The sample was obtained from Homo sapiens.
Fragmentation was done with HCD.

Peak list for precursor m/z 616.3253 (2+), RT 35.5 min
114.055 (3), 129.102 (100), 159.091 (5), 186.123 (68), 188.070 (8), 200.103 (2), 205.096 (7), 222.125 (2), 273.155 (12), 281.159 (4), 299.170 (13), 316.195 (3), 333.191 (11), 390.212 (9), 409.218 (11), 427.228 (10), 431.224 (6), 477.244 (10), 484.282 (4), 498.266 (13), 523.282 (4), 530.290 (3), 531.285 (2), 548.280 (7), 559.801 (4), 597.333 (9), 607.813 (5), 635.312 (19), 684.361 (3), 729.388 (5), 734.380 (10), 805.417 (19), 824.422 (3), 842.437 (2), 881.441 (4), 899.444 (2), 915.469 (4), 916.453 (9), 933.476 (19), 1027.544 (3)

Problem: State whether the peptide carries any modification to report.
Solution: Yes, the following: acetylation on the N-terminus.

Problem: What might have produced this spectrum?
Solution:
- [Acetyl]-AGKQAVSASGKW 0.99

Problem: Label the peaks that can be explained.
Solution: 205.096 is y1, 333.191 is y2, 390.212 is y3, 477.244 is y4, 548.280 is y5, 635.312 is y6, 734.380 is y7, 805.417 is y8, 933.476 is y9, 531.285 is y10++, 559.801 is y11++, 114.055 is b1, 299.170 is b3, 427.228 is b4, 498.266 is b5, 597.333 is b6, 684.361 is b7, 842.437 is b9, 1027.544 is b11, 915.469 is y9-H2O, 916.453 is y9-NH3, 281.159 is b3-H2O, 409.218 is b4-H2O, 824.422 is b9-H2O, 881.441 is b10-H2O, 607.813 is p-NH3++, 186.123 is GK internal, 200.103 is QA internal, 273.155 is SGK internal, 159.091 is W immonium